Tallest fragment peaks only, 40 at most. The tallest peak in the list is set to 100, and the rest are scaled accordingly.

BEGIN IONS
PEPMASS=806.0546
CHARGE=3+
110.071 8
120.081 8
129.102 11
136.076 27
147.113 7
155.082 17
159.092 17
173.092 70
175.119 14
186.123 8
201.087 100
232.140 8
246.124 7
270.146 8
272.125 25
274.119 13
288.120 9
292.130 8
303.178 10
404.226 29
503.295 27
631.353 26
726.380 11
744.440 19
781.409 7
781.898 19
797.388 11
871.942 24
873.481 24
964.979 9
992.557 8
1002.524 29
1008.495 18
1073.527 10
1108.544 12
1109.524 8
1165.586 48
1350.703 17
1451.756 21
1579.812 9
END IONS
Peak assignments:
| m/z | ion |
|---|---|
| 175.119 | y1 |
| 232.140 | y2 |
| 303.178 | y3 |
| 404.226 | y4 |
| 503.295 | y5 |
| 631.353 | y6 |
| 744.440 | y7 |
| 873.481 | y8 |
| 1002.524 | y9 |
| 1165.586 | y10 |
| 1350.703 | y11 |
| 1451.756 | y12 |
| 726.380 | y12 2+ |
| 1579.812 | y13 |
| 871.942 | y14 2+ |
| 964.979 | y15 2+ |
| 1008.495 | y16 2+ |
| 1108.544 | y18 2+ |
| 201.087 | b2 |
| 272.125 | b3 |
| 781.409 | y13-H2O 2+ |
| 781.898 | y13-NH3 2+ |
| 173.092 | a2 |
| 246.124 | internal SW-CO |
| 274.119 | internal SW |
| 288.120 | internal AES |
| 292.130 | internal YQ |
| 136.076 | Imm-Y |
| 159.092 | Imm-W |
Possible identities: {"AEAESWYQTK[+57.0215]YEELQVTAGR": 0.90}
Modifications: carbamidomethylation on K10
Calculated monoisotopic mass: 2415.1343 Da
Precursor error: +3.2 ppm
Explained intensity: 86%
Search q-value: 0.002
Residues whose order the peaks leave open: A1-E2

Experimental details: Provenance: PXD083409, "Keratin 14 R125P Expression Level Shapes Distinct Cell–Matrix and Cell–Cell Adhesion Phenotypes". Taxon: Homo sapiens. The sample: material: integrin adhesion complexes from keratinocytes; time: 72 h culture; extract: DTBP-crosslinked integrin adhesion complex isolation, in-gel trypsin digestion. Protein digestion was performed with trypsin. The mass spectrometer was Q Exactive HF.